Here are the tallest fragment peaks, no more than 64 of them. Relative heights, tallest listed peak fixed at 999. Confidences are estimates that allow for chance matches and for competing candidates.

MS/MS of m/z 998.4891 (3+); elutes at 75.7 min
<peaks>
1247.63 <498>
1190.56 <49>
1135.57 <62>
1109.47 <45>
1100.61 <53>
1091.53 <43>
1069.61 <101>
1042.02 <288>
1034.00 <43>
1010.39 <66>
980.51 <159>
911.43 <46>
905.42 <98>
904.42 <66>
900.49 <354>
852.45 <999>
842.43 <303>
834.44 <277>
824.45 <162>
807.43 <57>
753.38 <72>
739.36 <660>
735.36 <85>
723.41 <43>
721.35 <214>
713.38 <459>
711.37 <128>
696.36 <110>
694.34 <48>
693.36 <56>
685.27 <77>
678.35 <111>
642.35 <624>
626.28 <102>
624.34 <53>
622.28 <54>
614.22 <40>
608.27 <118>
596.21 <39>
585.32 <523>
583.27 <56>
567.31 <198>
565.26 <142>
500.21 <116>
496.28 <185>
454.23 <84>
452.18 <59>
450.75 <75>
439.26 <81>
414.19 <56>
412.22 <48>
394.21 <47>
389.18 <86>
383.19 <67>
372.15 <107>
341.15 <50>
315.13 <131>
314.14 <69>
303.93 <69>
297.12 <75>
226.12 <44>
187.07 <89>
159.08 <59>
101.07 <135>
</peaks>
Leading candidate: DAQGQPQSVPIEGDENEVTVPGLESNRK [0.90]
Molecular formula: C124H201N37O49
Explained intensity: 23%
Bonds covered: 7 of 27
Stretches of unproven order: D1-A2, P6-V9, P10-V18, T19-V20, P21-K28
Fragment assignments: 101.07 -> imm. Q; 159.08 -> a(2); 187.07 -> b(2); 297.12 -> b(3)-18; 314.14 -> int QGQ; 315.13 -> b(3); 372.15 -> b(4); 412.22 -> int PQSV; 439.26 -> int VPIE; 450.75 -> y(8)^2; 500.21 -> b(5); 900.49 -> y(8); 911.43 -> b(9); 1042.02 -> y(19)^2; 1100.61 -> y(10); 1247.63 -> y(23)^2

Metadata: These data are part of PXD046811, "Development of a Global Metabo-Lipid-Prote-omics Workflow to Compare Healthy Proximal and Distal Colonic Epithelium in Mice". Species of origin: Mus musculus. Sample conditions: genotype: wild type; health: healthy. The proteins were cleaved with trypsin. Instrument: Q Exactive HF-X (fragmentation by HCD).